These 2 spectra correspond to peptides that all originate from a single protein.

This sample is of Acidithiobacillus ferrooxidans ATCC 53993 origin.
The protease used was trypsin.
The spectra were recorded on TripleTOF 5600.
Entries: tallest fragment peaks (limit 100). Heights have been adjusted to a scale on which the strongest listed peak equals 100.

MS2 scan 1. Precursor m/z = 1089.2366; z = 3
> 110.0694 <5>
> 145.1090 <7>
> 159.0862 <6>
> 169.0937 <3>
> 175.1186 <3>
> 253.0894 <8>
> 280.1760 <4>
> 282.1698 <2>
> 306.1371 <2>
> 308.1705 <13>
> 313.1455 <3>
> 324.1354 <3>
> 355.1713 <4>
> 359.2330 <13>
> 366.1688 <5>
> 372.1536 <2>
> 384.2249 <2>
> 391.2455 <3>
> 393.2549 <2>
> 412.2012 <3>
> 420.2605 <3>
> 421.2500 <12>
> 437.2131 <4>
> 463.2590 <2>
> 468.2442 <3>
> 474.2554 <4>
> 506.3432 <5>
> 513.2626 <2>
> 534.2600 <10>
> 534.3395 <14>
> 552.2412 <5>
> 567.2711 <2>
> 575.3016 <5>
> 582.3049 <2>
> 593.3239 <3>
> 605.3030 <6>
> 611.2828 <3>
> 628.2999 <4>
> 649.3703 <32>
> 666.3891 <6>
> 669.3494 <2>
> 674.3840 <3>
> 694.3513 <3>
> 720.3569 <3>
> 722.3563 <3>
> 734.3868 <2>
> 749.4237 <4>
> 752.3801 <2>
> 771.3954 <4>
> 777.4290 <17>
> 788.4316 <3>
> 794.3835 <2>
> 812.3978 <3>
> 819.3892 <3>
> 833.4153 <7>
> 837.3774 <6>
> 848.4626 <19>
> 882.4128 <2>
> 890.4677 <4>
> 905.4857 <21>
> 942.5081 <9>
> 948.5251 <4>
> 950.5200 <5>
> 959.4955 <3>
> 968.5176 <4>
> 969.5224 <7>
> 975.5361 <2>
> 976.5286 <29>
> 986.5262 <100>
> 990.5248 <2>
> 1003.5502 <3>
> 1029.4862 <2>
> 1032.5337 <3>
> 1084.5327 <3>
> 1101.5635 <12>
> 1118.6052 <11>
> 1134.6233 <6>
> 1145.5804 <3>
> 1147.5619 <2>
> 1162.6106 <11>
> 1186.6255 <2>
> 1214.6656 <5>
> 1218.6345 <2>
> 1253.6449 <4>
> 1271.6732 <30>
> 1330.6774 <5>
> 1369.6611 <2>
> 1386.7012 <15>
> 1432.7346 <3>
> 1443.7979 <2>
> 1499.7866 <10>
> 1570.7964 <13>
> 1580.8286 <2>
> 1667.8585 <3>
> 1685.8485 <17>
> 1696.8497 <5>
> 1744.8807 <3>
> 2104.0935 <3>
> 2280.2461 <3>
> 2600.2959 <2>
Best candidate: [iTRAQ4plex]-YLLDQAGAWPALHDALDGLDPTNVTDLAR
Estimated confidence: 0.99
Peaks accounted for: imm H (110.0694), tag ion (145.1090), y1 (175.1186), a1 (280.1760), b1 (308.1705), y3 (359.2330), internal DQAG (372.1536), a2 (393.2549), internal GAWP (412.2012), b2 (421.2500), internal ALHD (437.2131), a3 (506.3432), b3 (534.3395), internal PALHDA (605.3030), internal PTNVTD (628.2999), b4 (649.3703), y6 (674.3840), y7-NH3 (771.3954), b5 (777.4290), y7 (788.4316), b6 (848.4626), b7 (905.4857), a8 (948.5251), b8-NH3 (959.4955), y9-H2O (968.5176), b8 (976.5286), y9 (986.5262), y10-NH3 (1084.5327), y10 (1101.5635), y21^2+ (1145.5804), b9 (1162.6106), y12-H2O (1253.6449), y12 (1271.6732), b11 (1330.6774), y13-NH3 (1369.6611), y13 (1386.7012), b12 (1443.7979), y14 (1499.7866), y15 (1570.7964), b13 (1580.8286), y16 (1685.8485), y20 (2104.0935), y25-NH3 (2600.2959)

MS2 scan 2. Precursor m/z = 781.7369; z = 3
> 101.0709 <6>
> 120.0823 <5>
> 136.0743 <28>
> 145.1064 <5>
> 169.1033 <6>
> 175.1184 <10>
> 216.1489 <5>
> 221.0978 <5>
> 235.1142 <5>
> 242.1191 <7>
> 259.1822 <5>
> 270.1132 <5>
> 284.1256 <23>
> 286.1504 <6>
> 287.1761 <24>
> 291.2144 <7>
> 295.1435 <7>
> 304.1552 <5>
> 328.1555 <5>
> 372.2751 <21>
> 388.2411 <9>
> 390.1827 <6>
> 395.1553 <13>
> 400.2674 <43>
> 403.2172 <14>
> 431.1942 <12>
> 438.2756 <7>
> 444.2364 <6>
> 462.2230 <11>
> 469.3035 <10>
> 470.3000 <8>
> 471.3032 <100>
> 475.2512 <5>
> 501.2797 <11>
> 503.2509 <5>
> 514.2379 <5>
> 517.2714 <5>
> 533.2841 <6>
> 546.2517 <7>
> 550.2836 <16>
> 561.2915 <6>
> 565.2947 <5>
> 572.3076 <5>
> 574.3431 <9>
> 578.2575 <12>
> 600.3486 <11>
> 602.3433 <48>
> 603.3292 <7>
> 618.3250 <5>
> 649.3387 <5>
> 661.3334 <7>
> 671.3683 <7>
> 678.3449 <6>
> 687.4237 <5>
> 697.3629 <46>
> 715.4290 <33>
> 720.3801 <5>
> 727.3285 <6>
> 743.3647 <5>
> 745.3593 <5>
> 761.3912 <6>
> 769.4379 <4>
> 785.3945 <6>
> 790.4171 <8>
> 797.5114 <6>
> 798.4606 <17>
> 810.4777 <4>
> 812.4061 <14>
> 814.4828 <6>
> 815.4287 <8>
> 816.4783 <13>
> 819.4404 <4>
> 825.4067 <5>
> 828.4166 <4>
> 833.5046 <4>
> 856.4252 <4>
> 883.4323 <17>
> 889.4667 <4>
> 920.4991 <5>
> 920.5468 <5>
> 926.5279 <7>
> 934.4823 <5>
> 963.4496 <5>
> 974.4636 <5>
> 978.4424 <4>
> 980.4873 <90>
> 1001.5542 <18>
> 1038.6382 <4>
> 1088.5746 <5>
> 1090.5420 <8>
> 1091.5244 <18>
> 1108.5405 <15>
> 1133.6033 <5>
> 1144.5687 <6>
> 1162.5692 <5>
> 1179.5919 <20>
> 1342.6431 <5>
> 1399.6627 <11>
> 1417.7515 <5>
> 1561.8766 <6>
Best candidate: [iTRAQ4plex]-AALAMLTQGYAQPADFFVER
Estimated confidence: 0.99
Peaks accounted for: imm Q (101.0709), imm F (120.0823), imm Y (136.0743), y1 (175.1184), b1 (216.1489), internal PAD (284.1256), y2-H2O (286.1504), internal FF (295.1435), a3 (372.2751), b3 (400.2674), internal PADF (431.1942), b4 (471.3032), y9-NH3^2+ (546.2517), internal PADFF (578.2575), b5 (602.3433), y5 (697.3629), b6 (715.4290), b7-H2O (798.4606), y6 (812.4061), b7 (816.4783), y7 (883.4323), b8-H2O (926.5279), y8-NH3 (963.4496), y8 (980.4873), b9 (1001.5542), y9-H2O (1090.5420), y9-NH3 (1091.5244), y9 (1108.5405), y10-NH3 (1162.5692), y10 (1179.5919), y11 (1342.6431), y12 (1399.6627)

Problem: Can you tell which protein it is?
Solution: Phosphoenolpyruvate synthase (DN052_00360, A0A2W1KGQ2).

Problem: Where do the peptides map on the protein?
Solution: YLLDQAGAWPALHDALDGLDPTNVTDLAR (54-82), AALAMLTQGYAQPADFFVER (544-563).

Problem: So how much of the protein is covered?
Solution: 49 of its 803 residues (6%).